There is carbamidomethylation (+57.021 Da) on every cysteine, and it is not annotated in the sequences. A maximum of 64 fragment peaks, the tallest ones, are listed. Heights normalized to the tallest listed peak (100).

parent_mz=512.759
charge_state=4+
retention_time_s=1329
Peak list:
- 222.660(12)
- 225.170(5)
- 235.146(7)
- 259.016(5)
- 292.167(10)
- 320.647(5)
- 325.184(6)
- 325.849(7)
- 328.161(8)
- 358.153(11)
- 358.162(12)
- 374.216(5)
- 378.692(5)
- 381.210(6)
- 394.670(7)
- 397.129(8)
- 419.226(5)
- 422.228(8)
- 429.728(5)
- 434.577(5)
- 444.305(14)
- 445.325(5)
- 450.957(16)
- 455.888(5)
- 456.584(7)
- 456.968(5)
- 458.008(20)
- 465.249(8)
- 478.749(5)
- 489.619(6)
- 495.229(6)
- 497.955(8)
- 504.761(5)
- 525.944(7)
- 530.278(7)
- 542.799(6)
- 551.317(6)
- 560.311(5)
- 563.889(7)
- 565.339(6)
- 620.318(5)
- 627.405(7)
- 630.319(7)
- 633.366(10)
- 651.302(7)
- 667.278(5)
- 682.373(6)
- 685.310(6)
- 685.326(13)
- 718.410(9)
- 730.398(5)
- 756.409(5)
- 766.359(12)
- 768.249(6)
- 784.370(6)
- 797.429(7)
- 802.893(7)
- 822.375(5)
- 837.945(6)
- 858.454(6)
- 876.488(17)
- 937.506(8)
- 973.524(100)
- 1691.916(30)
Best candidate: GYHPETVYKPETSDIRR (fairly high, 90%)
Calculated monoisotopic mass: 2047.0123 Da
Backbone bonds with an ion: 8 of 16
Measured neutral mass: 2047.007 Da
Residues the ladder does not order: G1-H3, E5-T6, P10-E11, T12-D14, I15-R17
Peak identities: 973.524 y8 | 444.305 y3 | 222.660 y3^2 | 766.359 b7-18 | 358.153 b3 | 422.228 y10^3 | 651.302 b11^2 | 797.429 y13^2 | 551.317 y9^2 | 858.454 y7-18 | 682.373 y11^2 | 685.310 b6 | 784.370 b7 | 542.799 y9-17^2 | 730.398 y6-17 | 478.749 y8-17^2 | 667.278 b6-18 | 429.728 y7-18^2 | 374.216 y6^2

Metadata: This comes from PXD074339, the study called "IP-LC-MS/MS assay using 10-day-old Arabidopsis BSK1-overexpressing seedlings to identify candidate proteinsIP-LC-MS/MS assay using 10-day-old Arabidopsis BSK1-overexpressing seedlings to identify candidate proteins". Source species: Arabidopsis thaliana. Sample conditions: material: seedlings; time: 10 days; extract: anti-GFP immunoprecipitation. Enzymatic digestion was performed using trypsin. Acquisition: CID on timsTOF Pro.